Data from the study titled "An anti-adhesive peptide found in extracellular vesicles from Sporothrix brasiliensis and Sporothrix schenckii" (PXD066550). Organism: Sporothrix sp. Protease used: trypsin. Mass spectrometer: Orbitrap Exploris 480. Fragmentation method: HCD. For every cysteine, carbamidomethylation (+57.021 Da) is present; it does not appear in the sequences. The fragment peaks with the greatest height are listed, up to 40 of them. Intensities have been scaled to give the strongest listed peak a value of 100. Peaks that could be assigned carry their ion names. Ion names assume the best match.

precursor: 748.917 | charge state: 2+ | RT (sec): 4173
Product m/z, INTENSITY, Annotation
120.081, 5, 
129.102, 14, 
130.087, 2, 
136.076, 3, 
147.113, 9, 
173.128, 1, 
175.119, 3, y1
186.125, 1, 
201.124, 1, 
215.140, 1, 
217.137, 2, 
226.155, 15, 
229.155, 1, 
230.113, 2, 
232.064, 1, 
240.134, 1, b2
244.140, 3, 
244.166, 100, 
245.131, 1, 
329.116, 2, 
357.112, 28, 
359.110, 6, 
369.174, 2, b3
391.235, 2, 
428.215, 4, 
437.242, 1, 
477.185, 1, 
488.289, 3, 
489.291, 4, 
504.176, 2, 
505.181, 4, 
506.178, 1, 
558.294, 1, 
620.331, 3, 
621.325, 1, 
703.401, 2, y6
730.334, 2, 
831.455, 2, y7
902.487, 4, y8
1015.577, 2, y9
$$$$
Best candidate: (-17.03)-QKELLAQGVMIQR 90%
Elemental formula: C65H113N19O19S; Monoisotopic mass: 1495.8181 Da; Intensity explained: 7%; Measured neutral mass: 1495.819 Da; Order not shown by the fragments: Q1-K2, G8-Q12